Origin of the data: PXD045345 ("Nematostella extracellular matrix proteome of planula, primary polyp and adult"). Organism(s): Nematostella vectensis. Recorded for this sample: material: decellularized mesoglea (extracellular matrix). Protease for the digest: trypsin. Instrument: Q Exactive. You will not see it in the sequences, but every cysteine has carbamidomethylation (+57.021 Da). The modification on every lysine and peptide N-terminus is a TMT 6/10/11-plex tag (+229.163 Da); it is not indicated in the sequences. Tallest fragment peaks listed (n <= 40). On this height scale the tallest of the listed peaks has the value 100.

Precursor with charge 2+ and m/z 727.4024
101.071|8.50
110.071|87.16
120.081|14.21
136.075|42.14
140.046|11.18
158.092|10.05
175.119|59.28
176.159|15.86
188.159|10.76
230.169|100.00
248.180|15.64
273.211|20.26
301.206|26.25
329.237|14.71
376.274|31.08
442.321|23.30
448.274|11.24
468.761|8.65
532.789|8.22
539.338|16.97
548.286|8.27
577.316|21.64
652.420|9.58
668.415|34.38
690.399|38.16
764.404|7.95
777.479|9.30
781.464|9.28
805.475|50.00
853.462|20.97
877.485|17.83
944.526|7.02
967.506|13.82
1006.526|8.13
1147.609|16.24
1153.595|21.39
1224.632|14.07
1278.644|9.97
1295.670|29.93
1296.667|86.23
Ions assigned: 230.169 cleaved tag | 175.119 y1 | 136.075 imm(Y) | 690.399 b4 | 301.206 b1 | 577.316 b3 | 1153.595 y9 | 853.462 b5 | 273.211 a1 | 877.485 y7 | 120.081 imm(F) | 967.506 b6 | 448.274 b2 | 158.092 y1-NH3 | 101.071 imm(Q) | 1006.526 y8 | 764.404 y6
Candidates, best first:
1) AFELYNQALR	99%
Calculated monoisotopic mass: 1452.7928 Da; Matched intensity: 46%; Cleavages seen: 7 of 9; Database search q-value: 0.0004; Measured neutral mass: 1452.790 Da; Order not shown by the fragments: Q7-L9